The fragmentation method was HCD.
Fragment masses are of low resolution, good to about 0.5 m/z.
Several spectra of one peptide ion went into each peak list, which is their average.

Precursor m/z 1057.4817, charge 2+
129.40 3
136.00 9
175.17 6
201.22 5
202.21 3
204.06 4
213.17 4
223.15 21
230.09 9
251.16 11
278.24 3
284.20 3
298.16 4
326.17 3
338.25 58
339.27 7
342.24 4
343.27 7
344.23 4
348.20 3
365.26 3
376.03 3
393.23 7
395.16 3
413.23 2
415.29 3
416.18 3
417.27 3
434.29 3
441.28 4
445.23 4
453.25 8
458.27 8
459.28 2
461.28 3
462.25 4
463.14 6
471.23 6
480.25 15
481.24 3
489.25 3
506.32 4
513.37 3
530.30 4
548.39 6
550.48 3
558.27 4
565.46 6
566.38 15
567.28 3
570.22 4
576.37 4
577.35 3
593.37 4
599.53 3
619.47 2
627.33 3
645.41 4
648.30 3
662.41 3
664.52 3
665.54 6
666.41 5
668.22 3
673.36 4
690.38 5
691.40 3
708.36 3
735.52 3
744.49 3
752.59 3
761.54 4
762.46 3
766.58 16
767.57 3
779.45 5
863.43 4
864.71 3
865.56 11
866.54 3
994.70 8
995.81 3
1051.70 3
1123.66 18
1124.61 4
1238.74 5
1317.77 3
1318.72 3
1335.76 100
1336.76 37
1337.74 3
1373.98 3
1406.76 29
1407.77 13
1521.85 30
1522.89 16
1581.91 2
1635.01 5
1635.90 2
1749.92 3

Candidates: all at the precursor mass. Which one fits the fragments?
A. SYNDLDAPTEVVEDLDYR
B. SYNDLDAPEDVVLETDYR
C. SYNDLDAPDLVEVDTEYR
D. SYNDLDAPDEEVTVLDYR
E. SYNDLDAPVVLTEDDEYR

Answer: D (SYNDLDAPDEEVTVLDYR).

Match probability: 99%
Fragment ions:
136.00: immonium Y
175.17: y1
223.15: a2
251.16: b2
338.25: y2
348.20: b3-NH3
365.26: b3
453.25: y3
462.25: b4-H2O
463.14: b4-NH3
480.25: b4
481.24: b4+i
548.39: y4-H2O
566.38: y4
567.28: y4+i
576.37: b5-NH3
593.37: b5
665.54: y5
690.38: b6-H2O
708.36: b6
766.58: y6
767.57: y6+i
779.45: b7
865.56: y7
866.54: y7+i
994.70: y8
995.81: y8+i
1123.66: y9
1124.61: y9+i
1238.74: y10
1317.77: y11-H2O
1335.76: y11
1336.76: y11+i
1406.76: y12
1407.77: y12+i
1521.85: y13
1522.89: y13+i
1635.01: y14
1635.90: y14+i
1749.92: y15